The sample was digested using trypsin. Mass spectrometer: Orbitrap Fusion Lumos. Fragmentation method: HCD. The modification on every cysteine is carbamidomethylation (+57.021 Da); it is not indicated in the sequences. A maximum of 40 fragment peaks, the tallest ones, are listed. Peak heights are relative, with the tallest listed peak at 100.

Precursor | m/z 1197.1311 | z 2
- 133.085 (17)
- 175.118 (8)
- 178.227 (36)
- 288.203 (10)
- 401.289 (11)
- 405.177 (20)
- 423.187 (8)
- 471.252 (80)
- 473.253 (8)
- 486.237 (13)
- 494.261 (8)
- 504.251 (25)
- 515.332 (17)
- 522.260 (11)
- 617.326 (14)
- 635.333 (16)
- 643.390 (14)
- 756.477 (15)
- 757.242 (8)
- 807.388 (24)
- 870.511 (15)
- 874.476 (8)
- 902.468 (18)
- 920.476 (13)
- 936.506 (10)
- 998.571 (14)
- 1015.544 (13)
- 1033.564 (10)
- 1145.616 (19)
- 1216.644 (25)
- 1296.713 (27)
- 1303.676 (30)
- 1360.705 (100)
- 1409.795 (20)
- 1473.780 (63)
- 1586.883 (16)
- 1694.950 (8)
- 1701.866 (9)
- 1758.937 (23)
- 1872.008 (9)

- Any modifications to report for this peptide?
  Yes. The peptide carries the following: oxidation on M14.

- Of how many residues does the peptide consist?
  Number of residues: 22.

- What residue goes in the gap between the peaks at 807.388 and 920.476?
  Taking the difference yields 113.088, in agreement with leucine or isoleucine (L/I), residue mass 113.084.

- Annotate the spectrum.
  * 175.118 = y1 +R
* 288.203 = y2 +L
* 401.289 = y3 +L
* 515.332 = y4 +N
* 643.390 = y5 +Q
* 756.477 = y6 +L
* 870.511 = y7 +N
* 998.571 = y8 +Q
* 1145.616 = y9 +M[+15.9949]
* 1216.644 = y10 +A
* 1303.676 = y11 +S
* 1360.705 = y12 +G
* 1473.780 = y13 +L
* 1586.883 = y14 +I
* 1701.866 = y15 +D
* 1758.937 = y16 +G
* 1872.008 = y17 +L
* 936.506 = y17++
* 423.187 = b4
* 522.260 = b5 +V
* 635.333 = b6 +L
* 807.388 = b8 +GD
* 920.476 = b9 +I
* 1033.564 = b10 +L
* 1296.713 = y12-CH4SO
* 1409.795 = y13-CH4SO
* 405.177 = b4-H2O
* 504.251 = b5-H2O
* 617.326 = b6-H2O
* 902.468 = b9-H2O
* 1015.544 = b10-H2O
* 494.261 = a5

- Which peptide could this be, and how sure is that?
  #1 ATYSVLGDILGSAM[+15.9949]QNLQNLLR, 0.99